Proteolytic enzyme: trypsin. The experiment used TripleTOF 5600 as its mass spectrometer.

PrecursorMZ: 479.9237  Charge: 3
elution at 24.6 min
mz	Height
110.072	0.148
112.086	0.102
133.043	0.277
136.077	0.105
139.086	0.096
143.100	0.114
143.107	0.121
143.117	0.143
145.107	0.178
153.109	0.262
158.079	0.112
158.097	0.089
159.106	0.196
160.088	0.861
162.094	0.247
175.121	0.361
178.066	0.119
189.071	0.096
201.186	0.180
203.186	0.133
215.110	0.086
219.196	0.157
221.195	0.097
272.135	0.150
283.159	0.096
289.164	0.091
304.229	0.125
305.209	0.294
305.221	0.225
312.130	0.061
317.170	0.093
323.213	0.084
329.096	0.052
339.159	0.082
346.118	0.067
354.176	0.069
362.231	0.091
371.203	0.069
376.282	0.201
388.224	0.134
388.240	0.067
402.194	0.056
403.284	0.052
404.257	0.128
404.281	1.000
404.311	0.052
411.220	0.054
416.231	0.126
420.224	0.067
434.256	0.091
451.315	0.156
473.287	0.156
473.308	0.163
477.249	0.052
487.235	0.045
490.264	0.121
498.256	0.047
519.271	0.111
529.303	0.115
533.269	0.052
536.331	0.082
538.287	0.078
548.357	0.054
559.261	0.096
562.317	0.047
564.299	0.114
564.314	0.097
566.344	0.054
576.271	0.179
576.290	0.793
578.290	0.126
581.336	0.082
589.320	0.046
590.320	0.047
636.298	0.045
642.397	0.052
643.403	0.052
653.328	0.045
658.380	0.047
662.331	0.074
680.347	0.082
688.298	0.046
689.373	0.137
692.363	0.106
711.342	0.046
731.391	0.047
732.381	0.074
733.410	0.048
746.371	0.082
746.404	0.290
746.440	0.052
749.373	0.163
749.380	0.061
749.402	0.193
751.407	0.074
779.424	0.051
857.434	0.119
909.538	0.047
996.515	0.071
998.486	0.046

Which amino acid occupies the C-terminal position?
That is arginine (R).

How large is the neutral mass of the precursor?
The calculation (m/z − 1.00728) × 3 returns 1436.749 Da.

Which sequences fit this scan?
1. [iTRAQ8plex]-VC[Carbamidomethyl]QGIGMVNR | 99%

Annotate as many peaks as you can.
| m/z | ion |
|---|---|
| 112.09 | immonium R-17 |
| 133.04 | immonium C(cam) |
| 175.12 | y1 |
| 272.14 | y2-17 |
| 289.16 | y2 |
| 346.12 | internal C[Carbamidomethyl]QG |
| 371.20 | y3-17 |
| 376.28 | a1 |
| 388.22 | y3 |
| 404.28 | b1 |
| 519.27 | y4 |
| 559.26 | y5-17 |
| 564.31 | b2 |
| 576.29 | y5 |
| 689.37 | y6 |
| 692.36 | b3 |
| 731.39 | b4-18 |
| 746.40 | y7 |
| 749.40 | b4 |
| 857.43 | y8-17 |

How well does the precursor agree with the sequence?
A theoretical m/z of 479.9251 puts the error at -2.9 ppm.

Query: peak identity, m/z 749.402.
m/z 749.402 is identified as b4, representing the first 4 residues (VCQG), charge 1+.

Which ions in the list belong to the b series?
b1, b2, b3 and b4.